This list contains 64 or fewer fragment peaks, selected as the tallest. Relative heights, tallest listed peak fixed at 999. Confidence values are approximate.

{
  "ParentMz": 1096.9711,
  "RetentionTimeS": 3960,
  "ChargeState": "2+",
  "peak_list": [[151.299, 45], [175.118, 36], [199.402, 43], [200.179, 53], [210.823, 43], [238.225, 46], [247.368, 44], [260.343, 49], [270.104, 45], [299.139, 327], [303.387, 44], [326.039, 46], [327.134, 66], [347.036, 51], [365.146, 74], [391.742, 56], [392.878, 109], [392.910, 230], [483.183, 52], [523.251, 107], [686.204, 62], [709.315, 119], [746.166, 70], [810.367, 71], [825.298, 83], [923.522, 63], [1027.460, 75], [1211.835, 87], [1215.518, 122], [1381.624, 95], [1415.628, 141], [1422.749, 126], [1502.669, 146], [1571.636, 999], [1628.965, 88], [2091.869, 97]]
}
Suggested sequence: YYSNYSSLFEETGEGFGDK, probability 0.90
Calculated monoisotopic mass: 2191.9222 Da
Mass error: +2.5 ppm
Explained intensity: 29%
Bonds covered: 7 of 18
Protein match: V-type proton ATPase subunit (A0A3Q0KI67)
Taxon: Schistosoma mansoni
Stretches of unproven order: S3-Y5, S7-L8, F9-E11, G13-E14, G15-K19
Ions assigned:
mz,ion
299.14,a2
327.13,b2
365.15,int(YSN)
523.25,y5
709.32,y7
810.37,y8
1215.52,y11
1415.63,y13
1502.67,y14

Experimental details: The sample was taken from Schistosoma mansoni. Recorded for this sample: material: esophageal fragment of adult worm; time: adult, 45 days after mouse infection. The digesting enzyme was trypsin. Instrument for these spectra: Q Exactive HF.